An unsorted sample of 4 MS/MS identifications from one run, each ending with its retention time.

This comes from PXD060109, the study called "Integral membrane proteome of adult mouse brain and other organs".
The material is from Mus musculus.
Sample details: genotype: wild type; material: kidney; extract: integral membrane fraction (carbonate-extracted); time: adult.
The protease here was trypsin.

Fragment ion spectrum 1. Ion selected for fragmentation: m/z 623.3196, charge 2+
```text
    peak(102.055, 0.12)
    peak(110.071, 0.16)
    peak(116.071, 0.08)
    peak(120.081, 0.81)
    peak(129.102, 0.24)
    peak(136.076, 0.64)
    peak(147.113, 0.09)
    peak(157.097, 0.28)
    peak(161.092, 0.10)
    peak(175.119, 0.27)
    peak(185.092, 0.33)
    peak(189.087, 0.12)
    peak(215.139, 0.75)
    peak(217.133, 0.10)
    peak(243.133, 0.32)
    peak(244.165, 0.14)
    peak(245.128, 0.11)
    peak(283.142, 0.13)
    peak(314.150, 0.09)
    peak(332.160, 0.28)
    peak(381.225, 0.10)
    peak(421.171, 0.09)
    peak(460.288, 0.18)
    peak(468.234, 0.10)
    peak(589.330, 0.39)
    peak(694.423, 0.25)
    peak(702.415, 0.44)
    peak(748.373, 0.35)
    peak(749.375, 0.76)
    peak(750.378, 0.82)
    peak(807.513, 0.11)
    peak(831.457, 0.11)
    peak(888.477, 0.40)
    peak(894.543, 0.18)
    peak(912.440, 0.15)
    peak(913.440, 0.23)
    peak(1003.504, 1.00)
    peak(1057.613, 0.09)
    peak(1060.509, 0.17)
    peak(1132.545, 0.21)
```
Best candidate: LEN[+0.9840]GEIETIAR
Reliability: near certain, 99%
Marked peaks: y9 (1003.504), a2 (215.139), y6 (702.415), y8 (888.477), y5 (589.330), b2 (243.133), y1 (175.119), y10 (1132.545), y4 (460.288), imm E (102.055), y7 (831.457)
Elution time: 72.4 minutes

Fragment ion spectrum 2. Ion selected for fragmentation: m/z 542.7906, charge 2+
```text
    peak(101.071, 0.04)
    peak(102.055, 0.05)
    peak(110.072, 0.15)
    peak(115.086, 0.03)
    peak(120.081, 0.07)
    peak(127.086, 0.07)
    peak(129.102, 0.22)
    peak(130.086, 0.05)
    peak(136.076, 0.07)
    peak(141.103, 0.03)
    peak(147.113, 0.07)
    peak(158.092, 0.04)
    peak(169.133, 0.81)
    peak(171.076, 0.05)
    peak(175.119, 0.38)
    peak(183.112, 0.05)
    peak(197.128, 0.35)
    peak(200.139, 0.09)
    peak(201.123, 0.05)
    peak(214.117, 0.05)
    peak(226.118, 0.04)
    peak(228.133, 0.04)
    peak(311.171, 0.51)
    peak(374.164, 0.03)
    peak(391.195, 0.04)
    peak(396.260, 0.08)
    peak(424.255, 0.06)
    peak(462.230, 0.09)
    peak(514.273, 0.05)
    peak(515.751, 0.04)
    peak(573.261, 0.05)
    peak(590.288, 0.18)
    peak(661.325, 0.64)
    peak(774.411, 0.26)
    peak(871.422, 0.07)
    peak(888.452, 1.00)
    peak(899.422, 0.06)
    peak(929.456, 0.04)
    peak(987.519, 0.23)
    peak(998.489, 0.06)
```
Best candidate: PVNIAQATDR
Reliability: near certain, 99%
Marked peaks: y8 (888.452), a2 (169.133), y6 (661.325), b3 (311.171), y1 (175.119), b2 (197.128), y7 (774.411), y9 (987.519), y5 (590.288), y4 (462.230), internal-NI-CO (200.139), a4 (396.260), y8-NH3 (871.422), b4 (424.255), y5-NH3 (573.261), internal-VN (214.117), y1-NH3 (158.092), y3 (391.195), internal-NI (228.133), imm Q (101.071), y3-NH3 (374.164)
Elution time: 49.3 minutes

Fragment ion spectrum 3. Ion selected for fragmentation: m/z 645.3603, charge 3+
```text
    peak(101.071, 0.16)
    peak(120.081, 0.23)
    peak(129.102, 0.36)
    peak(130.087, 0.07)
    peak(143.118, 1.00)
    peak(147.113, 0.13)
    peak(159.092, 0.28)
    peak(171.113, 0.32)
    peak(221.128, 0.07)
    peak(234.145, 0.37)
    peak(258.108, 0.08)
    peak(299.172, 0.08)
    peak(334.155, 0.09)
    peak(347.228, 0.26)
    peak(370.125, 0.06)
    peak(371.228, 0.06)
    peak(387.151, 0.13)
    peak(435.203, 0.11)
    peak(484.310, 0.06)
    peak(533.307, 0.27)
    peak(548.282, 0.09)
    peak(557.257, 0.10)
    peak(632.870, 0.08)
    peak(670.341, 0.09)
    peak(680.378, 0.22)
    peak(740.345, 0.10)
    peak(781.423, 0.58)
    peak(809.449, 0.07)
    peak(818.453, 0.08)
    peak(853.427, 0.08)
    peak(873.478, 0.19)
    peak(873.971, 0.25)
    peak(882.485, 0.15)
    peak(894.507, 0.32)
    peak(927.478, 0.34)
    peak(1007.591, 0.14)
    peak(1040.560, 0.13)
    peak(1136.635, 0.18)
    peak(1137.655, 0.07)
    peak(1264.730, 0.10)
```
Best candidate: AVQEEIKEIITFWLSK
Reliability: near certain, 99%
Marked peaks: a2 (143.118), y6 (781.423), y2 (234.145), y1-H2O (129.102), b8 (927.478), b2 (171.113), y7 (894.507), imm W (159.092), y4 (533.307), y3 (347.228), y14-NH3^2 (873.971), imm F (120.081), y5 (680.378), y14-H2O^2 (873.478), y9 (1136.635), imm Q (101.071), y14^2 (882.485), y8 (1007.591), internal-QEE (387.151), b9 (1040.560), y1 (147.113), internal-TFW (435.203), b5 (557.257), y10 (1264.730), b6 (670.341), internal-FW (334.155), y10^2 (632.870), internal-QE (258.108), b3 (299.172), y13^2 (818.453), y1-NH3 (130.087), y13-H2O^2 (809.449), internal-EIK (371.228), internal-IKEI (484.310)
Elution time: 145.6 minutes

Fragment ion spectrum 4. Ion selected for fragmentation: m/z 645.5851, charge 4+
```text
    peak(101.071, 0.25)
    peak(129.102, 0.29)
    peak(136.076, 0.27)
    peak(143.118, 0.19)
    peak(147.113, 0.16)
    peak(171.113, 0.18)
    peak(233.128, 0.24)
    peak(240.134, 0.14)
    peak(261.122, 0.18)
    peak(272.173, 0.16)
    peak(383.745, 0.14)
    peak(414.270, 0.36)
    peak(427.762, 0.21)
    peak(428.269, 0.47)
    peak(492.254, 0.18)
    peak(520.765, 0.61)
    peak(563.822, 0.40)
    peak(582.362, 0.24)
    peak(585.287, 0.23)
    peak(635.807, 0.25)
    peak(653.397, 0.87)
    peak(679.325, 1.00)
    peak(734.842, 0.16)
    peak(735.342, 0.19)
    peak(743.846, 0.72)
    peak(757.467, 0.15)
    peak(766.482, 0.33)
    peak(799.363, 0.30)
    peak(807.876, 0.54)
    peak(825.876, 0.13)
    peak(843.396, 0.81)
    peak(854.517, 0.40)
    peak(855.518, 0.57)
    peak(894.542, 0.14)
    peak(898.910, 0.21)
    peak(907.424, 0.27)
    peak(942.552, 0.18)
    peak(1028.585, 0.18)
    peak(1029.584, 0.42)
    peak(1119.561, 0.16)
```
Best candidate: KATIPAALQAQESTEGPGTGQDRPR
Reliability: near certain, 99%
Marked peaks: y13^2 (679.325), b7 (653.397), y16^2 (843.396), y14^2 (743.846), y10^2 (520.765), y15^2 (807.876), y3 (428.269), b4 (414.270), b8 (766.482), y15-NH3^2 (799.363), y17^2 (907.424), y12^2 (635.807), imm Q (101.071), b6 (582.362), y11^2 (585.287), y17-NH3^2 (898.910), y14-H2O^2 M+1 (735.342), y9^2 (492.254), y14-H2O^2 (734.842), y2 (272.173), b9 (894.542), internal-PAA (240.134), b8^2 (383.745)
Elution time: 63.2 minutes